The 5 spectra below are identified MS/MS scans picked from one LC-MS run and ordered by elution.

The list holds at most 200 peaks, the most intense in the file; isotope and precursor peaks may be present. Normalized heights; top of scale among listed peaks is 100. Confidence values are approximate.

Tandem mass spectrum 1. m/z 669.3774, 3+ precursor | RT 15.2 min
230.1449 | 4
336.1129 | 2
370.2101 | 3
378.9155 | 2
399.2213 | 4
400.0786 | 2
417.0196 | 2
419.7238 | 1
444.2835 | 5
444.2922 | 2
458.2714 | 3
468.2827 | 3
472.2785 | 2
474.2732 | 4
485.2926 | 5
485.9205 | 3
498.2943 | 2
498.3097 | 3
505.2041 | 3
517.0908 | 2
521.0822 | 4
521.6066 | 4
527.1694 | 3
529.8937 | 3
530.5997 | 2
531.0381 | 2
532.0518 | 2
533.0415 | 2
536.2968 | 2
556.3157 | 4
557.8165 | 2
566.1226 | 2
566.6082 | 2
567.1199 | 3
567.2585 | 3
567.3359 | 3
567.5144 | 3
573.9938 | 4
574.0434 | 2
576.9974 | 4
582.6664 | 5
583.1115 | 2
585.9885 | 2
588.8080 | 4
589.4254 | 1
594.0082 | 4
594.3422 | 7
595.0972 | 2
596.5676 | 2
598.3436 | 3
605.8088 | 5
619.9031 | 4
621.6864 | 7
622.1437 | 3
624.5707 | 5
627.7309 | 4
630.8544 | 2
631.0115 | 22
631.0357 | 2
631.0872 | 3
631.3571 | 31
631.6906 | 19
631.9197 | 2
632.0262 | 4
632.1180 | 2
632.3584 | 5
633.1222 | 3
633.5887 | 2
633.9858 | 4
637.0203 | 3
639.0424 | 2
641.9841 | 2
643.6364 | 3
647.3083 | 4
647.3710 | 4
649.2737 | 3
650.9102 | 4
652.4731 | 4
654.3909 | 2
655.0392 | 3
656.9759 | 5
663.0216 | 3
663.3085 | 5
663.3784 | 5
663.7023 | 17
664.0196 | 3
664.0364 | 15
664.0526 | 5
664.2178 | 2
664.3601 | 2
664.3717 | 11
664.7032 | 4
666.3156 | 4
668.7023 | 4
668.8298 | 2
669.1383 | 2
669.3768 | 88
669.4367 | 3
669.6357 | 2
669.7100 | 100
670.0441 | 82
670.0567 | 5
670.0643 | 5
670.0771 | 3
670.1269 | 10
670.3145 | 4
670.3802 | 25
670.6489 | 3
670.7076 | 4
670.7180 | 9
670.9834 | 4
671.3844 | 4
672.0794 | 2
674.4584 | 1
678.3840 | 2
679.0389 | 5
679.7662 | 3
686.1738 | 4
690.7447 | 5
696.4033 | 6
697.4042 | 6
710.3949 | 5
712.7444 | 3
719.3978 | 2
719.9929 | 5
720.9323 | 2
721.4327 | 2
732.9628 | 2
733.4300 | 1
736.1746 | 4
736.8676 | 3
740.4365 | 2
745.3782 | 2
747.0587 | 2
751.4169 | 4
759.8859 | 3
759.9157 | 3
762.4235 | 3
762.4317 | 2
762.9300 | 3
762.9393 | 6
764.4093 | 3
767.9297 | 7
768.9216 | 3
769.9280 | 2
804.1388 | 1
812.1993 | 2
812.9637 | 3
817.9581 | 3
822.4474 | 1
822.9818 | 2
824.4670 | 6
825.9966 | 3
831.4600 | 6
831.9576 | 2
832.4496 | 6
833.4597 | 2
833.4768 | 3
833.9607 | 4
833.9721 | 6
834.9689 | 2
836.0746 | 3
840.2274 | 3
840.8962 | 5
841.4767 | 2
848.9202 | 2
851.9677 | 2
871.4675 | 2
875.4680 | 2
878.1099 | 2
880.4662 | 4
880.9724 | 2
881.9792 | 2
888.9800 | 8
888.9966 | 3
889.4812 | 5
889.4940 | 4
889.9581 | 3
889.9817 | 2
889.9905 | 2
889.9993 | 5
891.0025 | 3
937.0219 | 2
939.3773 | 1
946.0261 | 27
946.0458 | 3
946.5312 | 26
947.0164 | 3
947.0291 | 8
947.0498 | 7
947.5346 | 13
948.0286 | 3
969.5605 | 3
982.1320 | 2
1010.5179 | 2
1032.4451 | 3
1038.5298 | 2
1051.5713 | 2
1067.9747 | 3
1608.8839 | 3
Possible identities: {"TKELPSGKKYLRYTPQP": "strong"}
Bonds covered: 9 of 16
Annotated peaks: 647.3710 y10++, 719.3978 y12++, 767.9297 y13++, 824.4670 y14++, 888.9800 y15++, 472.2785 b4, 841.4767 b8, 969.5605 b9, 485.2926 b9++, 833.4768 b14++, 946.0261 b16++, 710.3949 y12-H2O++, 880.4662 y15-NH3++, 557.8165 b10-H2O++, 937.0219 b16-H2O++, 444.2835 a4, 663.3784 parent-H2O+++, 663.7023 parent-NH3+++, 669.3768 parent+++, 664.0364 parent-NH3+++ isotope, 669.7100 parent+++ isotope, 670.0441 parent+++ 2nd isotope, 880.9724 y15-NH3++ isotope, 889.4812 y15++ isotope, 889.9817 y15++ 2nd isotope, 946.5312 b16++ isotope, 947.0291 b16++ 2nd isotope, 947.5346 b16++ 3rd isotope

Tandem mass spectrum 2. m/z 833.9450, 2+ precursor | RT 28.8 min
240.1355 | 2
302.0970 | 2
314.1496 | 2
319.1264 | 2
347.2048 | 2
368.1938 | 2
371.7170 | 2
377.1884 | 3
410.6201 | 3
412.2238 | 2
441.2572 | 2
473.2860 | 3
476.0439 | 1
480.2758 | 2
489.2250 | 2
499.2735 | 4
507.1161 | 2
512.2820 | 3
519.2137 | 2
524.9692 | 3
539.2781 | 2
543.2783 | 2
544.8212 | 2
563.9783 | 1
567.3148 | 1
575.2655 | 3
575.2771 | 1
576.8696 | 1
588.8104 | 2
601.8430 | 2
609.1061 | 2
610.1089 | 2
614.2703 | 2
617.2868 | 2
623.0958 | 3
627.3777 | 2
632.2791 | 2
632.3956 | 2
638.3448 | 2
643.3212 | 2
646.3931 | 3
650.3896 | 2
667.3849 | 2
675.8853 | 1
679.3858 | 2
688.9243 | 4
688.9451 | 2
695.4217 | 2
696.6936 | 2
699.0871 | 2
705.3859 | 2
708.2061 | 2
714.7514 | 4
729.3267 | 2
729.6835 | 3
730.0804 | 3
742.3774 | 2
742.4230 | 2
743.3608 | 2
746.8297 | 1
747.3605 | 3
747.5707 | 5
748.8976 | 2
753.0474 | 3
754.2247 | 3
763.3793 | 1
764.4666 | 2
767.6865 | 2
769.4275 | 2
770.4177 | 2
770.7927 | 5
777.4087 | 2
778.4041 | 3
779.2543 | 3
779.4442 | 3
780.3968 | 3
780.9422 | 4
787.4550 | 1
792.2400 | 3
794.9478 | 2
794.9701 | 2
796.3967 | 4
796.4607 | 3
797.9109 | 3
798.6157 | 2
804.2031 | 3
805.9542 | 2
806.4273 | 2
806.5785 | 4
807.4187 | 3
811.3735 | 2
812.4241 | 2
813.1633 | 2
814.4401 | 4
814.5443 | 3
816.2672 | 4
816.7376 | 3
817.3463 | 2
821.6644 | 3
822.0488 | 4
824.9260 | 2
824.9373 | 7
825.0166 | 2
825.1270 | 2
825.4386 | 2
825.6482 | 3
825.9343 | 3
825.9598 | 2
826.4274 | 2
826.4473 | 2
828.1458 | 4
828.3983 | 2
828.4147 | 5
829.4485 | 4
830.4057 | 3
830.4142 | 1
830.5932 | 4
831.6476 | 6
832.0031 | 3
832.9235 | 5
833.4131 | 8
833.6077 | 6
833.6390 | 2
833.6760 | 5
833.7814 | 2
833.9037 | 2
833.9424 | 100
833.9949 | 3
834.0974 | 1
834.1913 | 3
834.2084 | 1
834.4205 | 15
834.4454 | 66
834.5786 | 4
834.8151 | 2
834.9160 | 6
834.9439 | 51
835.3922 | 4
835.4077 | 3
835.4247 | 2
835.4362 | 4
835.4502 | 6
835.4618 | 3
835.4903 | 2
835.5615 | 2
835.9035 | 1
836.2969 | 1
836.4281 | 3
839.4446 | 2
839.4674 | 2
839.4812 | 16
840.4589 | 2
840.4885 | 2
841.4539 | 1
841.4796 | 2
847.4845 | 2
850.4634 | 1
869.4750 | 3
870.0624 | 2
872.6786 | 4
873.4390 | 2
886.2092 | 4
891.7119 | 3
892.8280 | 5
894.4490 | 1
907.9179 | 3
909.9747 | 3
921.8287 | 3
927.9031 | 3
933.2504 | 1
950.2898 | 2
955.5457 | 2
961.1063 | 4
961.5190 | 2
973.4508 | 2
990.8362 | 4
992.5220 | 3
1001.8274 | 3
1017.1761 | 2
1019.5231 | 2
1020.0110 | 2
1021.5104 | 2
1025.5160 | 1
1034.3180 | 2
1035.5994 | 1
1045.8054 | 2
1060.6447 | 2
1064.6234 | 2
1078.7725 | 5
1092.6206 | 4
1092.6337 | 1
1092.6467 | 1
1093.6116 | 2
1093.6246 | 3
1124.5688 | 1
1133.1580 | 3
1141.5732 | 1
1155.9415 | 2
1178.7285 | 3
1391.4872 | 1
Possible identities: {"EKWMGPVPPTANARL": "strong"}
Bonds covered: 7 of 14
Annotated peaks: 473.2860 y4, 742.4230 y7, 371.7170 y7++, 839.4812 y8, 1035.5994 y10, 1092.6206 y11, 705.3859 y13++, 769.4275 y14++, 575.2655 b4, 632.2791 b5, 828.4147 b7, 240.1355 b2-H2O, 614.2703 b5-H2O, 811.3735 b7-NH3, 588.8104 b11-H2O++, 824.9373 parent-H2O++, 833.9424 parent++, 825.4386 parent-H2O++ isotope, 825.9343 parent-H2O++ 2nd isotope, 840.4885 y8 isotope

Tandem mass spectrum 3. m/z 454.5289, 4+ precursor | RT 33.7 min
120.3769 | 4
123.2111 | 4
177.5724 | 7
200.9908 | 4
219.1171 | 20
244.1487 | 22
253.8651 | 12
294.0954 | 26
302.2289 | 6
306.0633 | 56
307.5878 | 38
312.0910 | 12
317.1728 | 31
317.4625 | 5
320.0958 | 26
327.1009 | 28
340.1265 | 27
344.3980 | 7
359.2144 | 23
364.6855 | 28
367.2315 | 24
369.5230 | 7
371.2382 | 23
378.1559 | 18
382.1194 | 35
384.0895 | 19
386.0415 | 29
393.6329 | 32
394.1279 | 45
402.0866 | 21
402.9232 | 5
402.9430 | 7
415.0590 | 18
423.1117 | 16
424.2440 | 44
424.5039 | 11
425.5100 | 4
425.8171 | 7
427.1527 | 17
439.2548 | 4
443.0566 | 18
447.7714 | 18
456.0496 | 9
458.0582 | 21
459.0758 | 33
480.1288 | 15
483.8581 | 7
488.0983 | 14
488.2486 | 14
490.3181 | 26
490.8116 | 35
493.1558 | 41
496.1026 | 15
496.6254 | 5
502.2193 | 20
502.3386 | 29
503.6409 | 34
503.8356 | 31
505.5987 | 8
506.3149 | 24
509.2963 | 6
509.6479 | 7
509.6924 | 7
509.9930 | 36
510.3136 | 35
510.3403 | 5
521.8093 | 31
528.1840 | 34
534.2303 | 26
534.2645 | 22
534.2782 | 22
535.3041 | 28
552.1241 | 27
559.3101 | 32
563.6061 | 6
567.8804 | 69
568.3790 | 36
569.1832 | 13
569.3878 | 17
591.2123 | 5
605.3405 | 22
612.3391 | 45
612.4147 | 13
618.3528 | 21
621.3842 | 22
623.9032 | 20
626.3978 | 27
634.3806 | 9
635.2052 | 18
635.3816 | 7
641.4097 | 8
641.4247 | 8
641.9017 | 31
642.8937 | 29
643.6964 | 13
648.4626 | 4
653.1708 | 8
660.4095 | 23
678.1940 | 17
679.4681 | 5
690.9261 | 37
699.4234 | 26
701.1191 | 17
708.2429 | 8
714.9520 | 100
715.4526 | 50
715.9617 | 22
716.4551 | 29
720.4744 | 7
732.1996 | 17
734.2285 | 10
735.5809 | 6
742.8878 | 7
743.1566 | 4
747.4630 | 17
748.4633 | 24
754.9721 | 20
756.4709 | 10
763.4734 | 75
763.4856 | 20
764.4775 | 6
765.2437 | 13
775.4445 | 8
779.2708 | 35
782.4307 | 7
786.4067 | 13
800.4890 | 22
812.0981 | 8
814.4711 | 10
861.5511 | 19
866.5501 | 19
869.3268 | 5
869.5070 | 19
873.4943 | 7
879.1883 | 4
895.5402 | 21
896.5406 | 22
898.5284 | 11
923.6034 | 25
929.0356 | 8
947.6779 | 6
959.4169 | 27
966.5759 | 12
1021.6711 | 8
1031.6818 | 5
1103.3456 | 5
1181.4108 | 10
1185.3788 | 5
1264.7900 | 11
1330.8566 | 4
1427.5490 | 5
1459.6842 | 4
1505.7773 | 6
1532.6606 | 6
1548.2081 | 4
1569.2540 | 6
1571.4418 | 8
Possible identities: {"FAAPFFIVRHQLLKK": "strong"}
Bonds covered: 6 of 14
Annotated peaks: 1021.6711 y8, 567.8804 y9++, 641.4097 y10++, 714.9520 y11++, 763.4734 y12++, 219.1171 b2, 534.2645 b5, 612.4147 y5-NH3, 1264.7900 y10-NH3, 754.9721 y12-NH3++, 568.3790 y9++ isotope, 715.4526 y11++ isotope

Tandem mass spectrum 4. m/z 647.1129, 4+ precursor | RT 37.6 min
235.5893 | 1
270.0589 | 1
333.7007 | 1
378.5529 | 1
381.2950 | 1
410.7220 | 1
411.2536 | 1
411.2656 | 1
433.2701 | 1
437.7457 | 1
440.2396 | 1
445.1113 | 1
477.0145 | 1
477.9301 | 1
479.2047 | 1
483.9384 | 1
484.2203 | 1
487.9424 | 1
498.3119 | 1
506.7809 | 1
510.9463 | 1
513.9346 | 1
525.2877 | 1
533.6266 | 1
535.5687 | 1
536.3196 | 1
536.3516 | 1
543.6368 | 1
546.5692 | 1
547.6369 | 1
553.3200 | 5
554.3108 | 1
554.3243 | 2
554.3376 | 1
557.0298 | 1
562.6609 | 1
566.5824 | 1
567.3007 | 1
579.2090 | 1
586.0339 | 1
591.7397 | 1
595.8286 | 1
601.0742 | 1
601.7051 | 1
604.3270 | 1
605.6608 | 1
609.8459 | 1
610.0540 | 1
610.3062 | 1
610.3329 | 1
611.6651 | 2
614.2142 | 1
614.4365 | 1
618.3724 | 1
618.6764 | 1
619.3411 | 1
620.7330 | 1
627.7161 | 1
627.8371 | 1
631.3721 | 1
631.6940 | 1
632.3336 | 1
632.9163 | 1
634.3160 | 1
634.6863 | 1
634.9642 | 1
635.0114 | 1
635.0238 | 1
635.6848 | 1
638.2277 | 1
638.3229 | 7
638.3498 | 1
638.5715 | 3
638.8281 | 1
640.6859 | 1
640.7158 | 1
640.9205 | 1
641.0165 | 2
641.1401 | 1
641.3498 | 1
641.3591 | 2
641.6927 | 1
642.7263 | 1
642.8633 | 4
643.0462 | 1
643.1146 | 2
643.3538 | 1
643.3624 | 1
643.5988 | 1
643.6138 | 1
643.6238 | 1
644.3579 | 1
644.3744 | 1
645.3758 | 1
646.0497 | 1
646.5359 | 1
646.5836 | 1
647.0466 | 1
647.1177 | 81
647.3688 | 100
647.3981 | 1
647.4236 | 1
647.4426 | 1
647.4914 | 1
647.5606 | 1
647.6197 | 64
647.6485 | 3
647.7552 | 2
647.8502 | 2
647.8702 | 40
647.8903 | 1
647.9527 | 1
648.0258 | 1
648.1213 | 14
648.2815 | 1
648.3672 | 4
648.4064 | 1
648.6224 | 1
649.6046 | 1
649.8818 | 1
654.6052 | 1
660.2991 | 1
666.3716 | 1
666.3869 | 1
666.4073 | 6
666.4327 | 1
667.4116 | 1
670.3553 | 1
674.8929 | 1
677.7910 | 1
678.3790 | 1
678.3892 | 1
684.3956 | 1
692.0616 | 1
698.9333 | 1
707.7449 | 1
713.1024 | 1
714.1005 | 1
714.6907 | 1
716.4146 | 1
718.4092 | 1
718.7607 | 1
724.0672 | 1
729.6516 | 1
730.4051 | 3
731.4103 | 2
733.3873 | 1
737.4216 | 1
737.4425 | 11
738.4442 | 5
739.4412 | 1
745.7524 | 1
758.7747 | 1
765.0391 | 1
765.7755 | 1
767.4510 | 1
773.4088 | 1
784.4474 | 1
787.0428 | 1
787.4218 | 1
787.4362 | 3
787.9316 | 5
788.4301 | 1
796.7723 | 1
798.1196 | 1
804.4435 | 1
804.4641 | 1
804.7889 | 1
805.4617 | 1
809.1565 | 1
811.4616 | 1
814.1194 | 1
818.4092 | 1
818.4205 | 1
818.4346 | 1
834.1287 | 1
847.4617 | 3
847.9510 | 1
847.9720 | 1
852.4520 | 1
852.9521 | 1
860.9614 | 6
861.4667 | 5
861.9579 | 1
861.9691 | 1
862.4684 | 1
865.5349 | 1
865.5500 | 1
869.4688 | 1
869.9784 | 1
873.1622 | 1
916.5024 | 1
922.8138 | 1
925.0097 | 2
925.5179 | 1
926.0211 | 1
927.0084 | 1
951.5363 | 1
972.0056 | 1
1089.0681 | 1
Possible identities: {"AFGRLSTSIRELQNFKALLQHR": "strong"}
Bonds covered: 13 of 21
Annotated peaks: 440.2396 y3, 553.3200 y4, 666.4073 y5, 333.7007 y5++, 737.4425 y6, 865.5349 y7, 433.2701 y7++, 684.3956 y11++, 733.3873 b7, 410.7220 b8++, 609.8459 b11++, 666.3716 b12++, 730.4051 b13++, 787.4218 b14++, 525.2877 b14+++, 860.9614 b15++, 925.0097 b16++, 640.6859 b17+++, 678.3790 b18+++, 758.7747 b20+++, 804.4641 b21+++, 619.3411 y10-NH3++, 916.5024 b9-NH3, 852.4520 b15-NH3++, 951.5363 b17-H2O++, 642.8633 parent-NH3++++, 647.1177 parent++++, 554.3243 y4 isotope, 643.1146 parent-NH3++++ isotope, 643.3624 parent-NH3++++ 2nd isotope, 643.6138 parent-NH3++++ 3rd isotope, 647.3688 parent++++ isotope, 667.4116 y5 isotope, 738.4442 y6 isotope, 739.4412 y6 2nd isotope, 852.9521 b15-NH3++ isotope, 861.4667 b15++ isotope, 861.9691 b15++ 2nd isotope, 862.4684 b15++ 3rd isotope, 925.5179 b16++ isotope, 926.0211 b16++ 2nd isotope

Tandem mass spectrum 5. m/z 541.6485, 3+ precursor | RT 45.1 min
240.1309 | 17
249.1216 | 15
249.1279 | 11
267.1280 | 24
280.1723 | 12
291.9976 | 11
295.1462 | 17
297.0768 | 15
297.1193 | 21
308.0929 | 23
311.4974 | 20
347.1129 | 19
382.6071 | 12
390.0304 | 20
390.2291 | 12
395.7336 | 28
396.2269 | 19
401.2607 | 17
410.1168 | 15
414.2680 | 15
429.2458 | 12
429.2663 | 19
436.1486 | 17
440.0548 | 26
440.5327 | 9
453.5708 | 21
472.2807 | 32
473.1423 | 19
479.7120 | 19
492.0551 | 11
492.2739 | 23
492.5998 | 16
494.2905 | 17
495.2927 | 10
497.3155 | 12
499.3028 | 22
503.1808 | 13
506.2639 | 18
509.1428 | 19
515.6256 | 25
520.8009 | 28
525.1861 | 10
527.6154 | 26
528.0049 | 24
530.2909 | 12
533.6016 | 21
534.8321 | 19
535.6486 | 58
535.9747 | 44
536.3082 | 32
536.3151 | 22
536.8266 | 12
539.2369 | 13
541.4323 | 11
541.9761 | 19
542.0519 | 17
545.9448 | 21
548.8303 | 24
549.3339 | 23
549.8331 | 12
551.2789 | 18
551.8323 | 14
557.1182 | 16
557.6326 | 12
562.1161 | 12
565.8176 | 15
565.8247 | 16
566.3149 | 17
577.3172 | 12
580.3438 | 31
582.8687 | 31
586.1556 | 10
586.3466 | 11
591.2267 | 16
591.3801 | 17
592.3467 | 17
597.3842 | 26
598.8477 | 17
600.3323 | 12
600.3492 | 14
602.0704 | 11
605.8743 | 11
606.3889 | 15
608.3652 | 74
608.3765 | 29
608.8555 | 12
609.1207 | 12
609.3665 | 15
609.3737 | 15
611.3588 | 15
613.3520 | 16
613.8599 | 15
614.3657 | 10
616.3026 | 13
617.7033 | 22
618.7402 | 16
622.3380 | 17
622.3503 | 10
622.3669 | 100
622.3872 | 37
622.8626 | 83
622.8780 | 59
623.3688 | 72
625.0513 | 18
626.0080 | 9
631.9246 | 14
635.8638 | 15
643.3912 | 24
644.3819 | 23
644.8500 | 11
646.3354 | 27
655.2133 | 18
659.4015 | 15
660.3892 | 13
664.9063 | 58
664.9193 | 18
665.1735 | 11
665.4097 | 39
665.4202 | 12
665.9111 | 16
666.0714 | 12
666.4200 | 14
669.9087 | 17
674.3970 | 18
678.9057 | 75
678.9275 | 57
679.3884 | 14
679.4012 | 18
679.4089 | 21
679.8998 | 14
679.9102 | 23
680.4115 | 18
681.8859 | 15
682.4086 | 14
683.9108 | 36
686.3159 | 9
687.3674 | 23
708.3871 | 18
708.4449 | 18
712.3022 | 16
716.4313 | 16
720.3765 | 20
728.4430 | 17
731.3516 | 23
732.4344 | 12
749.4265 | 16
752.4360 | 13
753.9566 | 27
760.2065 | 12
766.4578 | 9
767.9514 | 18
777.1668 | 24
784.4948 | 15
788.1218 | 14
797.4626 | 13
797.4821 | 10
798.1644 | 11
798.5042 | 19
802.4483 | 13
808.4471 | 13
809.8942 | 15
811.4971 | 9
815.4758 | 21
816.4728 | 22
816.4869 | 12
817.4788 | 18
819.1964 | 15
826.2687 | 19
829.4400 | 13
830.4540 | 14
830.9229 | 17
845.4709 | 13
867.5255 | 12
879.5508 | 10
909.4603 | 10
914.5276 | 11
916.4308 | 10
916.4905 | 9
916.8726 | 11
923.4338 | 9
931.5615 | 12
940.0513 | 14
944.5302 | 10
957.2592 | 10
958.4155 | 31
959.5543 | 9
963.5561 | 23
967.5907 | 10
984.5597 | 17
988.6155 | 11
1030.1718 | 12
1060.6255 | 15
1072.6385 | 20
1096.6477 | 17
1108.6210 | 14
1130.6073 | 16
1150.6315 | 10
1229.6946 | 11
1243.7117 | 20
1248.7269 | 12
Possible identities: {"ATIKWKSPAIFIFT": "strong"}
Bonds covered: 8 of 13
Annotated peaks: 267.1280 y2, 808.4471 y7, 414.2680 b4, 600.3492 b5, 728.4430 b6, 815.4758 b7, 1096.6477 b10, 548.8303 b10++, 1243.7117 b11, 622.3669 b11++, 678.9057 b12++, 752.4360 b13++, 249.1216 y2-H2O, 622.3503 y5-H2O, 660.3892 y11-H2O++, 767.9514 y13-NH3++, 797.4626 b7-H2O, 613.3520 b11-H2O++, 669.9087 b12-H2O++, 535.6486 parent-H2O+++, 535.9747 parent-NH3+++, 536.3082 parent-NH3+++ isotope, 549.3339 b10++ isotope, 549.8331 b10++ 2nd isotope, 679.4012 b12++ isotope, 679.8998 b12++ 2nd isotope, 816.4728 b7 isotope, 817.4788 b7 2nd isotope

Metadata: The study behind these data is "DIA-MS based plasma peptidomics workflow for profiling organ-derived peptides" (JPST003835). The sample under study is from Mus musculus. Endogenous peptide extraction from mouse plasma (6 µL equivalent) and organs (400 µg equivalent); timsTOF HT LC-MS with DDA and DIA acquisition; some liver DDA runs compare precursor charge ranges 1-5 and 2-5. Sample conditions: material: liver; extract: endogenous peptide extract. Take into account that no protease digestion was applied to these peptides. Analysis was carried out on timsTOF HT.